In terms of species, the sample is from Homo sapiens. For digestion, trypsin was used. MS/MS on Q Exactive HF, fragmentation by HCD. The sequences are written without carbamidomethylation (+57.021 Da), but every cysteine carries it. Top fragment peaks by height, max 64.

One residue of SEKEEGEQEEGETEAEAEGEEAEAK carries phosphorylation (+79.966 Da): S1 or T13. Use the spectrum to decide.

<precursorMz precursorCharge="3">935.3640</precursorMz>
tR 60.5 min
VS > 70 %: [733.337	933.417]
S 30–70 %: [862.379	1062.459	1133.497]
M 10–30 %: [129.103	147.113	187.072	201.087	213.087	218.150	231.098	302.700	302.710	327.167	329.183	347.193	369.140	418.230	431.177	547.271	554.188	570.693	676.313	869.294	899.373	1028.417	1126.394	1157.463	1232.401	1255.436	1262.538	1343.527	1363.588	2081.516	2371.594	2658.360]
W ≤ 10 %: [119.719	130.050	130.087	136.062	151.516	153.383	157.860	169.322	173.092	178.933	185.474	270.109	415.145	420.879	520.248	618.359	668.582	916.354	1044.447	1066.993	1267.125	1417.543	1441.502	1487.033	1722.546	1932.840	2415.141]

A fit to b4 at 554.188, b10 at 1255.436 and y13 at 1363.588 is obtained with S1 and not with T13. The modification is assigned to S1: S(+79.97)EKEEGEQEEGETEAEAEGEEAEAK.

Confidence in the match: confident
Marked peaks: 147.113 (y1), 218.150 (y2), 347.193 (y3), 418.230 (y4), 547.271 (y5), 676.313 (y6), 733.337 (y7), 862.379 (y8), 933.417 (y9), 1062.459 (y10), 1133.497 (y11), 1262.538 (y12), 1363.588 (y13), 554.188 (b4), 869.294 (b7), 1126.394 (b9), 1255.436 (b10), 1441.502 (b12), 129.103 (y1-18), 130.087 (y1-17), 329.183 (y3-18), 1044.447 (y10-18), 327.167 (b3-98), 899.373 (b8-98), 1028.417 (b9-98), 1157.463 (b10-98), 1343.527 (b12-98), 173.092 (EA-28 internal), 187.072 (EG internal), 201.087 (EA internal), 213.087 (ET-18 internal), 231.098 (ET internal), 431.177 (ETEA internal)